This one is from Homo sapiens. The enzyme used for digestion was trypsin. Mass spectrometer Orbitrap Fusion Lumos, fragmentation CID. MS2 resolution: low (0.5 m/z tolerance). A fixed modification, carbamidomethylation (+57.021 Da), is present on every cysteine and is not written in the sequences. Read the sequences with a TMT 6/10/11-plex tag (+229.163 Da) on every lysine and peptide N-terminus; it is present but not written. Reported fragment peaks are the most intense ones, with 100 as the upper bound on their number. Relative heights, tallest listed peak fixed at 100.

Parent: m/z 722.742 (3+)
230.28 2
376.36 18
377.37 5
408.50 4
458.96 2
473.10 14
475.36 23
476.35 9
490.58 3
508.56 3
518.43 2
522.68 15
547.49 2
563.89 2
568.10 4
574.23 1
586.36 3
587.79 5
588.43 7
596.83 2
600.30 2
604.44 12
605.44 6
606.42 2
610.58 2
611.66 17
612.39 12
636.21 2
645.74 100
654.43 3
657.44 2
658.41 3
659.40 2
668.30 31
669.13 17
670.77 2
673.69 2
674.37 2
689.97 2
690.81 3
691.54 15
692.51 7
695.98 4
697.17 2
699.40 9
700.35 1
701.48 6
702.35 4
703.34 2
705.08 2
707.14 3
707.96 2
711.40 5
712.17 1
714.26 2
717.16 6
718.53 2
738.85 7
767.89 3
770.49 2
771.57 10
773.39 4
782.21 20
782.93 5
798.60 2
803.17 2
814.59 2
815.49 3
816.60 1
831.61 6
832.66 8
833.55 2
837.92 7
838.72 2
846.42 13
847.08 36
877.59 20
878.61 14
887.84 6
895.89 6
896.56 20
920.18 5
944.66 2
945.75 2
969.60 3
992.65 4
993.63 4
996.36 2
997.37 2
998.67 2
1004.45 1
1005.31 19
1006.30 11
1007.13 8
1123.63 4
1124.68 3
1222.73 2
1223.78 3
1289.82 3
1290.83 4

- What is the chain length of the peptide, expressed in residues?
  A total of 12 residues.

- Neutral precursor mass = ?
  2165.204 Da, found by subtracting 1.00728 from the m/z and multiplying the difference by 3.

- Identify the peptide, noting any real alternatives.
  VKEEVMDWSEVK
Confidence: very strong, 99%

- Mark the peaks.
  y1: 376.36
y2: 475.36
y3: 604.44
y4: 691.54
y5: 877.59
y6: 992.65
y7: 1123.63
y8: 1222.73
y8++: 611.66
b4++: 473.10
b5++: 522.68
b7: 1289.82
b7++: 645.74
b9++: 782.21
b10++: 846.42
y1 13C: 377.37
y2 13C: 476.35
y3 13C: 605.44
y4 13C: 692.51
y5 13C: 878.61
y7 13C: 1124.68

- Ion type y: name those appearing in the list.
  y1, y2, y3, y4, y5, y6, y7 and y8.

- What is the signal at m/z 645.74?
  The annotation at m/z 645.74 is b7++, which stands for the first 7 residues (VKEEVMD), charge 2+.

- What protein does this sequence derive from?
  Box C/D snoRNA protein 1 (ZNHIT6, Q9NWK9), residues 142 to 153.

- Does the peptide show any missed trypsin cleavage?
  After K2; 1 in total.